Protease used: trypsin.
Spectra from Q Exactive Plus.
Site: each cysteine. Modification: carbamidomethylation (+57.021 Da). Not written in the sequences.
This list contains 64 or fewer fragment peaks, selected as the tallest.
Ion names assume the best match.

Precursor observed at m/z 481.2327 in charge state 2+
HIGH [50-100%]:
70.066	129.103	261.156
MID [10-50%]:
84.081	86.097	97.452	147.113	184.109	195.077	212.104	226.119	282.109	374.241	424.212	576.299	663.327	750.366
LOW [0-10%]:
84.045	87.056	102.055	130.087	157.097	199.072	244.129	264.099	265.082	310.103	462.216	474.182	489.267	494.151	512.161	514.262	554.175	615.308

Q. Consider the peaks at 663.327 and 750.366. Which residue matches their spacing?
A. Observed difference: 87.039. Matching residue: serine (S). Residue mass: 87.032.

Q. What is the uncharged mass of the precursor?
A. Mass (neutral) 960.451 Da, computed as (m/z − 1.00728) × 2.

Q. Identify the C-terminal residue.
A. Lysine (K).

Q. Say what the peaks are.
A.
ion	m/z
y1	147.113
y2	261.156
y3	374.241
y4	489.267
y5	576.299
y6	663.327
y7	750.366
y8²⁺	424.212
b2	212.104
y1-H2O	129.103
y1-NH3	130.087
y2-NH3	244.129
b2-NH3	195.077
b3-NH3	282.109
a1	87.056
a2	184.109
int(PSSSD)	474.182
immonium P	70.066
immonium K-NH3	84.081
immonium L/I	86.097

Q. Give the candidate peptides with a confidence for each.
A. NPSSSDINK
Posterior probability: 99%

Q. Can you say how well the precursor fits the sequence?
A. Calculated m/z 481.2329 implies an error of -0.4 ppm.